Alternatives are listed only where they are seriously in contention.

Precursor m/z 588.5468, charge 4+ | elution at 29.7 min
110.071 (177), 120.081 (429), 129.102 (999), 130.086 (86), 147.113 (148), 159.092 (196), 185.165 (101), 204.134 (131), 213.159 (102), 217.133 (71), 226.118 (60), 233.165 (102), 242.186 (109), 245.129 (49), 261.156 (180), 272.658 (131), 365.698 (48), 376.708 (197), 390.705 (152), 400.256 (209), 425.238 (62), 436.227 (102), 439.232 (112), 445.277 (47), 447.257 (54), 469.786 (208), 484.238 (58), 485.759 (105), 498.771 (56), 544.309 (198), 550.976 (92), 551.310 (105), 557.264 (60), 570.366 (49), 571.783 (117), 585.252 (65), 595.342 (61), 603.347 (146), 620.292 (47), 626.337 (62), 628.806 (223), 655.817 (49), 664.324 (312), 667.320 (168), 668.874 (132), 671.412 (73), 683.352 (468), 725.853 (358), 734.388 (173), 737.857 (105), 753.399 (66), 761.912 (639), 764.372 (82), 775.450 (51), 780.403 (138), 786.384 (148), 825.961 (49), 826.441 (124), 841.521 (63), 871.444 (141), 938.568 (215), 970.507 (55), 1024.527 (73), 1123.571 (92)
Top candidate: FLLHDGPPFANGDVHMGTALNK
Probability correct: 0.99
Modified residues: none
Share of listed intensity explained: 52%
Protein: Isoleucine--tRNA ligase (ileS, B2UM84)
Protein's organism: Akkermansia muciniphila
Observed mass: 2350.158 Da
Order not shown by the fragments: F1-L2, L3-G6, G12-D13, G17-T18, A19-N21
Fragment annotation:
129.10: y1-H2O
683.35: b6
120.08: immonium F
664.32: y13^2
628.81: y12^2
261.16: b2
110.07: immonium H
734.39: y7
390.71: b7^2
147.11: y1
786.38: y15^2
603.35: y6
871.44: y8
780.40: b7
571.78: y11^2
439.23: b8^2
737.86: y14^2
485.76: y9^2
436.23: y8^2
233.17: a2
130.09: y1-NH3
1024.53: b9
217.13: internal PF-CO
970.51: y9
655.82: y13-NH3^2
245.13: internal PF
445.28: y4
620.29: y12-NH3^2
Probable co-eluting peptide: LKWFNHPGLTGLPVGK [z=3] - y2 204.13, b2 242.19, y4 400.26, y7 671.41, b6 826.44, y10 938.57

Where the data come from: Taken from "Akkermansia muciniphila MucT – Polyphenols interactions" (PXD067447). The sample was taken from Akkermansia muciniphila ATCC BAA-835. Sample conditions: strain: MucT (ATCC BAA-835); material: cells; medium: basal medium; treatment: vehicle control; time: 12 h. Proteins were subjected to digestion with trypsin. Fragmentation: HCD; instrument: Orbitrap Exploris 480.